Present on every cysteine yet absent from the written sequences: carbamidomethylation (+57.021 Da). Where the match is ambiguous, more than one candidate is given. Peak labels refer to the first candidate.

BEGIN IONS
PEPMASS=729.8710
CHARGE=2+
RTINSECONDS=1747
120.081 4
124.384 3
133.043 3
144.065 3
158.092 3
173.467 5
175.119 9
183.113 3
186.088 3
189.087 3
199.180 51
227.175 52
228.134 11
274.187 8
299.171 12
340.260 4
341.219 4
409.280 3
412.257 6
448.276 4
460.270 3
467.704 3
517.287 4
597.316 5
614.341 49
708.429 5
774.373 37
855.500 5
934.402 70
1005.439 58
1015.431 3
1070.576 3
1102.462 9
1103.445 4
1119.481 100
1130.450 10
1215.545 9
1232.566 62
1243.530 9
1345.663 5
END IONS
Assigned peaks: 133.043 = imm. C(cam) | 158.092 = y1-NH3 | 175.119 = y1 | 186.088 = int NA | 199.180 = a2 | 227.175 = b2 | 228.134 = int LN | 274.187 = y2 | 299.171 = int LNA | 340.260 = b3 | 341.219 = int LLN | 412.257 = int LLNA | 460.270 = y3 | 467.704 = y7²⁺ | 517.287 = y4 | 597.316 = y5-NH3 | 614.341 = y5 | 774.373 = y6 | 934.402 = y7 | 1005.439 = y8 | 1102.462 = y9-NH3 | 1119.481 = y9 | 1215.545 = y10-NH3 | 1232.566 = y10
Plausible peptides:
#1 ILLNACCPGWVR (prob. 0.99)
Mods: only the fixed ones
Elemental formula: C64H103N19O16S2
Theoretical neutral mass: 1457.7272 Da
Error: +0.2 ppm
Bonds covered: 10 of 11
Neutral mass: 1457.727 Da
Order taken from the database: none

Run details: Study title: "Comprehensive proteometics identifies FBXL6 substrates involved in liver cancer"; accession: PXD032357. The sample was sourced from Mus musculus. Sample details: material: liver tissue; health: normal tissue. The digesting enzyme was trypsin. These are HCD spectra acquired on Orbitrap Fusion.